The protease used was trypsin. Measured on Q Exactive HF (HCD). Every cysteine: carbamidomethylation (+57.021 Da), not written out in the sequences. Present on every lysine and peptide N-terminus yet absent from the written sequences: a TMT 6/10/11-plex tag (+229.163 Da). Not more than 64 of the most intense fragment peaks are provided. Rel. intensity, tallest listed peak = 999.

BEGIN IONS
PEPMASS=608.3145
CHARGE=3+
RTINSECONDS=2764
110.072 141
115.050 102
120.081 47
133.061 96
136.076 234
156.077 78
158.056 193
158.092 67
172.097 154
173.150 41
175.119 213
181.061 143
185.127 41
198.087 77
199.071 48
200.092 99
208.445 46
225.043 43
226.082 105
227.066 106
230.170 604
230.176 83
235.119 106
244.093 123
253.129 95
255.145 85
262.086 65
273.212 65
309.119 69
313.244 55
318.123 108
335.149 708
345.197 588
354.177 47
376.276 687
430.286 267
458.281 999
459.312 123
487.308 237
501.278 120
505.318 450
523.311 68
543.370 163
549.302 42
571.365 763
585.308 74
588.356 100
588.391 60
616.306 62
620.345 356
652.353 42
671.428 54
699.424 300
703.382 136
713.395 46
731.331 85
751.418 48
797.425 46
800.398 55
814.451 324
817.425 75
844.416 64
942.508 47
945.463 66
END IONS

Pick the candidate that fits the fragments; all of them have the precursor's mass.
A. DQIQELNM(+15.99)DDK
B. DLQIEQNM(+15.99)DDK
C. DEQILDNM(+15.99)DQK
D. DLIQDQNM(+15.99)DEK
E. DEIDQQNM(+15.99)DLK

D. b and y ions matched in the spectrum: 2 for A, 4 for B, 2 for C, 9 for D and 3 for E.

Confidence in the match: 99%
Peak labels: {"230.170": "intact tag", "244.093": "int. QD", "262.086": "int. NM(+15.99)", "345.197": "b1+", "376.276": "y1+", "430.286": "a2+", "458.281": "b2+", "487.308": "y2-H2O+", "505.318": "y2+", "543.370": "a3+", "571.365": "b3+", "620.345": "y3+", "671.428": "a4+", "699.424": "b4+", "703.382": "y4-CH4SO+", "797.425": "b5-NH3+", "814.451": "b5+", "817.425": "y5-CH4SO+", "942.508": "b6+"}